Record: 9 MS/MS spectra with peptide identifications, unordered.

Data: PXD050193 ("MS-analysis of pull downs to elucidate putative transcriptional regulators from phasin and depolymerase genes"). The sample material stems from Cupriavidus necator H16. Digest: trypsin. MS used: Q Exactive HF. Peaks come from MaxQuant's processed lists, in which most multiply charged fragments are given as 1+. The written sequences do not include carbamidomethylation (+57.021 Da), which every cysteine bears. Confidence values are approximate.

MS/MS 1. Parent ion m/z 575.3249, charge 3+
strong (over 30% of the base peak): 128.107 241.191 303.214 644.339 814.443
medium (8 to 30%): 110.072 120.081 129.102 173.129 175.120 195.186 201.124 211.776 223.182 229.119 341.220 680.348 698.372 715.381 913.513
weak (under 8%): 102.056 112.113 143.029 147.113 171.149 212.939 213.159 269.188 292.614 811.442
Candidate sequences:
1) (+42.01)-LLSEGGVLVVAPEDKR (85%)
2) anything else (15%)
Bond coverage: 8 of 15
Measured neutral mass: 1722.953 Da
Fragment assignments:
175.12 y1+
303.21 y2+
644.34 y5+
715.38 y6+
814.44 y7+
913.51 y8+
269.19 b2+
698.37 b7+
128.11 a1+
241.19 a2+
173.13 int LS-CO
201.12 int LS
213.16 int VL
102.06 immonium E

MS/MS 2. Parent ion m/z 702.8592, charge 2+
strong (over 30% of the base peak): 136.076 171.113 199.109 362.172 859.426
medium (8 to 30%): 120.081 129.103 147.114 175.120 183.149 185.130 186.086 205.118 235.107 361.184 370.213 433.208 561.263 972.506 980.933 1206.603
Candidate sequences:
1) (+42.01)-GVYAIGQIAEGER (85%)
2) anything else (15%)
Bond coverage: 7 of 12
Measured neutral mass: 1403.704 Da
Fragment assignments:
175.12 y1+
361.18 y3+
561.26 y5+
859.43 y8+
972.51 y9+
1206.60 y11+
199.11 b2+
362.17 b3+
433.21 b4+
171.11 a2+
185.13 int AI
186.09 int GQ
235.11 int YA
136.08 immonium Y

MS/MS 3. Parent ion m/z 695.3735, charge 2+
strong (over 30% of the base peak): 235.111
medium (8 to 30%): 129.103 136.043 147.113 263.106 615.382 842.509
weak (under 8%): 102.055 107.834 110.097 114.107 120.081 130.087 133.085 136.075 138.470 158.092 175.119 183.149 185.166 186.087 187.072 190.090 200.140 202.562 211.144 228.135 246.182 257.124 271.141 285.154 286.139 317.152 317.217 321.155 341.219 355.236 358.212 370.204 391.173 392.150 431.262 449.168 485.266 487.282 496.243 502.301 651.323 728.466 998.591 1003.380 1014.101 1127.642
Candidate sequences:
1) M(+31.99)VEGVNILANAVK (85%)
2) anything else (15%)
Bond coverage: 11 of 12
Measured neutral mass: 1388.732 Da
Fragment assignments:
147.11 y1+
246.18 y2+
317.22 y3+
431.26 y4+
502.30 y5+
615.38 y6+
728.47 y7+
842.51 y8+
998.59 y10+
1127.64 y11+
263.11 b2+
392.15 b3+
449.17 b4+
129.10 y1-H2O+
130.09 y1-NH3+
136.04 a1+
235.11 a2+
158.09 int AN-CO
186.09 int AN
187.07 int EG
200.14 int NI-CO
228.14 int NI
257.12 int ANA
271.14 int GVN
285.15 int NAV
286.14 int VEG
341.22 int NIL
102.06 immonium E

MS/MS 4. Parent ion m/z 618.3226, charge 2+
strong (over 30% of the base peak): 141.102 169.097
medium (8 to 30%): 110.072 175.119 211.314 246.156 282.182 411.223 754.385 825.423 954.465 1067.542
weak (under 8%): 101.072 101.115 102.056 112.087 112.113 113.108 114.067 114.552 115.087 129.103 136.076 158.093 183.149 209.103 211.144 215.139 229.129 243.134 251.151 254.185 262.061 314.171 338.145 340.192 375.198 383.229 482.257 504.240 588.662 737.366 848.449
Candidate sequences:
1) (+26.02)-AALEAHLEEAR (90%)
Bond coverage: 8 of 10
Measured neutral mass: 1234.631 Da
Fragment assignments:
175.12 y1+
246.16 y2+
375.20 y3+
504.24 y4+
754.39 y6+
825.42 y7+
954.47 y8+
1067.54 y9+
169.10 b2+
282.18 b3+
411.22 b4+
482.26 b5+
158.09 y1-NH3+
229.13 y2-NH3+
737.37 y6-NH3+
141.10 a2+
254.19 a3+
383.23 a4+
209.10 int AH
215.14 int LE-CO
243.13 int LE
251.15 int HL
314.17 int ALE
338.15 int EAH
102.06 immonium E
110.07 immonium H
112.09 immonium R-NH3

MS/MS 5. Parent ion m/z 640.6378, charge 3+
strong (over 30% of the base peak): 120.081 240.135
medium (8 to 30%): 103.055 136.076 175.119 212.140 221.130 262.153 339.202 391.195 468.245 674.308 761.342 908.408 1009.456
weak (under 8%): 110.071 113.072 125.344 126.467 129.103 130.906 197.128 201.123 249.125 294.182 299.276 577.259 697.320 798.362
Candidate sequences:
1) (+26.02)-VNVENDTLTFSPADESR (90%)
Bond coverage: 13 of 16
Measured neutral mass: 1918.892 Da
Fragment assignments:
175.12 y1+
262.15 y2+
391.20 y3+
577.26 y5+
674.31 y6+
761.34 y7+
908.41 y8+
1009.46 y9+
240.14 b2+
339.20 b3+
468.25 b4+
697.32 b6+
798.36 b7+
212.14 a2+
221.13 int TF-CO
249.13 int TF
120.08 immonium F

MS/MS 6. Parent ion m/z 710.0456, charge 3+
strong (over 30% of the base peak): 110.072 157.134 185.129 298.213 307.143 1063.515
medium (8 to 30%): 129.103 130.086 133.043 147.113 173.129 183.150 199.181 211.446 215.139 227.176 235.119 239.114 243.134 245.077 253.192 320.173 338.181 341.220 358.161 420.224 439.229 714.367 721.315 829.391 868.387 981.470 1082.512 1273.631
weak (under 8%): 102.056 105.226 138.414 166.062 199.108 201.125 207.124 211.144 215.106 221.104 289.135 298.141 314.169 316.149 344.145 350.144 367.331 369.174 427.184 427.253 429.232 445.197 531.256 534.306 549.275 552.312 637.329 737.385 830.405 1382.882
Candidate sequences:
1) IAIIEDVTPIPHN(+0.98)GCRPPK (99%)
Bond coverage: 9 of 18
Measured neutral mass: 2127.115 Da
Fragment assignments:
147.11 y1+
341.22 y3+
714.37 y6+
829.39 y7+
1063.52 y9+
1273.63 y11+
637.33 y11++
737.39 y13++
185.13 b2+
298.21 b3+
129.10 y1-H2O+
130.09 y1-NH3+
157.13 a2+
173.13 int VT-CO
183.15 int PI-CO
199.11 int TP
199.18 int II-CO
201.13 int VT
207.12 int PH-CO
211.14 int PI
215.14 int IE-CO
227.18 int II
235.12 int PH
243.13 int IE
245.08 int ED
298.14 int DVT-H2O
316.15 int DVT
344.15 int EDV
350.14 int PHN(+0.98)
358.16 int IED
427.25 int AIIE
445.20 int EDVT
102.06 immonium E
110.07 immonium H
133.04 immonium C(cam)

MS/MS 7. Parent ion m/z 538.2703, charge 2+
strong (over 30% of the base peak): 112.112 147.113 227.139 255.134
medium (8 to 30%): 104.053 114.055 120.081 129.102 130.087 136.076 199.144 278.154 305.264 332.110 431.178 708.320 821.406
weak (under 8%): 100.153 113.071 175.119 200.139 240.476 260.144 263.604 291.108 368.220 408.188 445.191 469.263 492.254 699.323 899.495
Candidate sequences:
1) (+26.02)-IDITDDVMK (85%)
2) anything else (15%)
Bond coverage: 7 of 8
Measured neutral mass: 1074.526 Da
Fragment assignments:
147.11 y1+
278.15 y2+
492.25 y4+
708.32 y6+
821.41 y7+
255.13 b2+
368.22 b3+
469.26 b4+
699.32 b6+
129.10 y1-H2O+
130.09 y1-NH3+
260.14 y2-H2O+
112.11 a1+
227.14 a2+
332.11 int TDD
431.18 int TDDV
445.19 int DITD
104.05 immonium M

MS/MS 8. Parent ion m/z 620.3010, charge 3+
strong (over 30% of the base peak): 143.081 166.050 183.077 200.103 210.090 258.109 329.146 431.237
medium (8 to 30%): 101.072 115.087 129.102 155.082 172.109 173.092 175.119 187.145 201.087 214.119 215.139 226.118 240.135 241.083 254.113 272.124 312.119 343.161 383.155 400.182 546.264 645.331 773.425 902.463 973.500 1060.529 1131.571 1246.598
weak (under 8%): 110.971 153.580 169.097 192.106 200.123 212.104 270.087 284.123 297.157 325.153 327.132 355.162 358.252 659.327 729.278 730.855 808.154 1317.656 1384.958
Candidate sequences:
1) AQEAAAADASAEKVDAANR (99%)
Bond coverage: 14 of 18
Measured neutral mass: 1857.881 Da
Fragment assignments:
175.12 y1+
431.24 y4+
546.26 y5+
645.33 y6+
773.43 y7+
902.46 y8+
973.50 y9+
1060.53 y10+
1131.57 y11+
1246.60 y12+
1317.66 y13+
659.33 y13++
200.10 b2+
329.15 b3+
400.18 b4+
183.08 b2-NH3+
312.12 b3-NH3+
383.16 b4-NH3+
172.11 a2+
115.09 int AA-CO
143.08 int AA
173.09 int EA-CO
201.09 int EA
214.12 int AAA
254.11 int EAA-H2O
258.11 int QE
272.12 int EAA
343.16 int EAAA
101.07 immonium Q

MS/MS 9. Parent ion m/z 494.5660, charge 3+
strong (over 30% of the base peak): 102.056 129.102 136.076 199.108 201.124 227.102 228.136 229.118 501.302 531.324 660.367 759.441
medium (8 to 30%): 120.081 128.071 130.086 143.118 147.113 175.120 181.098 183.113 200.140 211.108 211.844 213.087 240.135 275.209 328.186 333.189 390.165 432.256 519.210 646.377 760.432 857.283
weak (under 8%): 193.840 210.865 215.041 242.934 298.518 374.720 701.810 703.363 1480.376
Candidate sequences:
1) (+26.02)-EAYEM(+15.99)LSDPEKK (85%)
2) anything else (15%)
Bond coverage: 7 of 11
Measured neutral mass: 1480.676 Da
Fragment assignments:
147.11 y1+
275.21 y2+
501.30 y4+
703.36 y6+
227.10 b2+
390.17 b3+
519.21 b4+
129.10 y1-H2O+
130.09 y1-NH3+
128.07 a1+
199.11 a2+
102.06 immonium E
136.08 immonium Y